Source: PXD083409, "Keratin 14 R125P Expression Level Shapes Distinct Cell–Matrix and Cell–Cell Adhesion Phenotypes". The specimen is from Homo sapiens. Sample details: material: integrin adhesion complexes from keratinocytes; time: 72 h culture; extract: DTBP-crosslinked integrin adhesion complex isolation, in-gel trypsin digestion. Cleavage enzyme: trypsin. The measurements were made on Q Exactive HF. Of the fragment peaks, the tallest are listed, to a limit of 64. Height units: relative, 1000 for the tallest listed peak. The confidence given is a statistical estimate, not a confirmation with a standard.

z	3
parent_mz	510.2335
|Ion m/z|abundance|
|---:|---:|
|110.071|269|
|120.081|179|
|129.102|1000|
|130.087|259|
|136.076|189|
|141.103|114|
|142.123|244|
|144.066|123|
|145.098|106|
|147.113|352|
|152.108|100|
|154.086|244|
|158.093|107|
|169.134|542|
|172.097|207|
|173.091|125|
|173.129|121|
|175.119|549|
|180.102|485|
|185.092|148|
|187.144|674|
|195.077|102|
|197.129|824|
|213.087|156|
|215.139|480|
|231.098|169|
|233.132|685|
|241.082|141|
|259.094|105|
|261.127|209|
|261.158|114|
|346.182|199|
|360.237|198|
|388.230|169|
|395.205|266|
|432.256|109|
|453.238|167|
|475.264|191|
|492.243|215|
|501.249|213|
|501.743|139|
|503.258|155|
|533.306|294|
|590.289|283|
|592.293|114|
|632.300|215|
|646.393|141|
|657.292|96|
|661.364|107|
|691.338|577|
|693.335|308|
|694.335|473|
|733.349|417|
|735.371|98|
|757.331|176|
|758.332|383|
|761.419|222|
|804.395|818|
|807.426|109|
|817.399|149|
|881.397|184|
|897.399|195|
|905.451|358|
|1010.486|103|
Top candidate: LM[Oxidation]EEIM[Dioxidation]SEKENK (0.35)
What each peak is:
147.113	y_1+
261.158	y_2+
897.399	y_7+
1010.486	y_8+
261.127	b_2+
632.300	b_5+
129.102	y_1-H2O+
130.087	y_1-NH3+
197.129	b_2-CH4SO+
233.132	a_2+